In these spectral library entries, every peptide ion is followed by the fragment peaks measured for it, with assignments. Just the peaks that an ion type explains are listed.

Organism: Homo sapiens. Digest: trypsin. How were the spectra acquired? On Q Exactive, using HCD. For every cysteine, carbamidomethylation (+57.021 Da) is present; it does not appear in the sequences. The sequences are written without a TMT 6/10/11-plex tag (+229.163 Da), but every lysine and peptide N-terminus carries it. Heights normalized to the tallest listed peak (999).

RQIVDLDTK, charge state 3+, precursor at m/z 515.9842
(421.26 999) [b5^2]
(230.17 650) [cleaved tag]
(477.32 644) [y2]
(592.35 390) [y3]
(376.28 363) [y1]
(535.31 304) [b7^2]
(705.43 298) [y4]
(497.30 293) [b2-NH3]
(610.39 279) [b3-NH3]
(841.51 222) [b5]
(824.48 194) [b5-NH3]
(257.67 186) [b2^2]
(820.46 134) [y5]
(314.21 118) [b3^2]
(1069.62 107) [b7]
(363.74 95) [b4^2]
(193.64 89) [b1^2]
(709.45 61) [b4-NH3]
(698.49 32) [a4]
(599.42 27) [a3]
(459.31 27) [y2-H2O]
(627.41 27) [b3]
(726.48 27) [b4]
(919.54 24) [y6]
(510.31 24) [p-NH3^3]
(215.10 24) [internal-VD]
P(correct): 99%

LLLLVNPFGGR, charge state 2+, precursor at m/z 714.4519
(230.17 999) [cleaved tag]
(343.25 547) [b1]
(569.42 506) [b3]
(682.51 430) [b4]
(456.34 409) [b2]
(1085.65 361) [y10]
(315.26 333) [a1]
(859.48 220) [y8]
(781.57 217) [b5]
(533.28 184) [y5]
(120.08 181) [imm(F)]
(746.40 180) [y7]
(895.62 175) [b6]
(516.26 172) [y5-NH3]
(175.12 150) [y1]
(972.56 147) [y9]
(428.34 58) [a2]
(630.30 54) [y6-NH3]
(158.09 54) [y1-NH3]
(227.18 53) [internal-LL]
(212.10 53) [internal-NP]
(647.33 44) [y6]
(541.43 41) [a3]
(289.16 39) [y3]
(213.16 32) [internal-LV]
(302.15 30) [internal-PFG]
(272.13 25) [y3-NH3]
P(correct): 99%

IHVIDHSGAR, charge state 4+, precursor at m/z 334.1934
(230.17 999) [cleaved tag]
(343.25 711) [b1]
(480.31 525) [b2]
(390.21 510) [y4]
(175.12 441) [y1]
(315.26 425) [a1]
(303.18 308) [y3]
(225.10 204) [internal-HS]
(158.09 186) [y1-NH3]
(240.66 142) [b2^2]
(253.09 138) [internal-DH]
(527.27 113) [y5]
(264.14 112) [y5^2]
(642.30 105) [y6]
(255.13 101) [y5-H2O^2]
(312.65 98) [y6-H2O^2]
(452.32 91) [a2]
(286.15 43) [y3-NH3]
(579.38 37) [b3]
(229.13 37) [y2-NH3]
(321.65 33) [y6^2]
(372.20 32) [y4-H2O]
(246.16 32) [y2]
(207.09 32) [internal-HS-H2O]
(237.13 31) [internal-HV]
(209.14 29) [internal-HV-CO]
P(correct): 99%

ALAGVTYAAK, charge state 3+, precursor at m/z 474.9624
(542.35 999) [b4]
(447.31 857) [y2]
(136.08 790) [imm(Y)]
(518.35 616) [y3]
(376.28 473) [y1]
(230.17 372) [cleaved tag]
(641.42 358) [b5]
(724.45 344) [b6-H2O]
(485.33 303) [b3]
(742.47 283) [b6]
(414.29 276) [b2]
(301.21 219) [b1]
(237.12 200) [internal-TY-CO]
(613.42 198) [a5]
(681.41 123) [y4]
(207.11 85) [internal-YA-CO]
(273.21 67) [a1]
(386.30 56) [a2]
(265.12 45) [internal-TY]
(235.11 35) [internal-YA]
(782.46 17) [y5]
(714.47 17) [a6]
(183.11 15) [internal-VT-H2O]
(457.33 15) [a3]
(201.12 12) [internal-VT]
P(correct): 99%

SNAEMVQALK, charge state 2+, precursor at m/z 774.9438
(230.17 999) [cleaved tag]
(376.28 641) [y1]
(631.32 512) [b4]
(989.49 381) [b7]
(762.36 377) [b5]
(861.43 287) [b6]
(489.36 243) [y2]
(688.46 222) [y4]
(560.40 220) [y3]
(1060.53 183) [b8]
(787.52 163) [y5]
(431.25 145) [b2]
(502.28 144) [b3]
(766.44 124) [p-NH3^2]
(317.20 116) [b1]
(358.27 109) [y1-H2O]
(474.29 102) [a3]
(918.57 96) [y6]
(603.33 93) [a4]
(1173.62 85) [b9]
(289.21 69) [a1]
(671.43 44) [y4-NH3]
(765.94 41) [p-H2O^2]
(1232.68 40) [y9]
(833.44 36) [a6]
(471.35 35) [y2-H2O]
P(correct): 99%